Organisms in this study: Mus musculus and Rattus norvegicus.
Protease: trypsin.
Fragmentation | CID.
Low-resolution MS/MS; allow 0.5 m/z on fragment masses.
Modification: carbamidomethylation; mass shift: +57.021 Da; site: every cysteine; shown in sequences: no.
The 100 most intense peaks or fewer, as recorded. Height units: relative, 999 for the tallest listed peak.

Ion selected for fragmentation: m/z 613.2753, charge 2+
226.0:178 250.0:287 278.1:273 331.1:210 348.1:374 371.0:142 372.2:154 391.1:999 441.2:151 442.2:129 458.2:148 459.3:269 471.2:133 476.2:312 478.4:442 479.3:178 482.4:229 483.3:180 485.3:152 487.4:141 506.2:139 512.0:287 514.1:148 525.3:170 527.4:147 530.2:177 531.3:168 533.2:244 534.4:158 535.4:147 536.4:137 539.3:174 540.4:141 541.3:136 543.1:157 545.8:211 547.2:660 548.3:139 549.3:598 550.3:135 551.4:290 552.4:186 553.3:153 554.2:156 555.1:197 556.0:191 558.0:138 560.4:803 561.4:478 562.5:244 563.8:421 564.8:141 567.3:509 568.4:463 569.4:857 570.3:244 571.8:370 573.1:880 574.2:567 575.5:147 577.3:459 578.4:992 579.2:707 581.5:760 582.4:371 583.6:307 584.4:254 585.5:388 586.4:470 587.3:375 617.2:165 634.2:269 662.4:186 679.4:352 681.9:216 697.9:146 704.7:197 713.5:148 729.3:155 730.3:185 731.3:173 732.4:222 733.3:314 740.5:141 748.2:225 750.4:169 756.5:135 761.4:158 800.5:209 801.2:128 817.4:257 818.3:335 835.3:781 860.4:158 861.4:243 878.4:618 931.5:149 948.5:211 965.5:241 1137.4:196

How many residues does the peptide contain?
Residue count: 12.

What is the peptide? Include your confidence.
{"NYISNSAQSNGA": 0.99}

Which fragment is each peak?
[(391.1, "b3"), (835.3, "y9"), (547.2, "y6"), (878.4, "b8"), (478.4, "b4"), (348.1, "y4"), (679.4, "b6"), (476.2, "y5"), (250.0, "a2"), (278.1, "b2"), (634.2, "y7"), (965.5, "b9"), (748.2, "y8"), (948.5, "y10"), (331.1, "y4-NH3"), (730.3, "y8-H2O"), (479.3, "b4 M+1"), (530.2, "y6-NH3"), (750.4, "b7"), (617.2, "y7-NH3"), (860.4, "b8-H2O"), (458.2, "y5-H2O"), (548.3, "y6 M+1")]

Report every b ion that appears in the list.
b2, b3, b4, b6, b7, b8 and b9.

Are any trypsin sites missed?
No missed cleavages.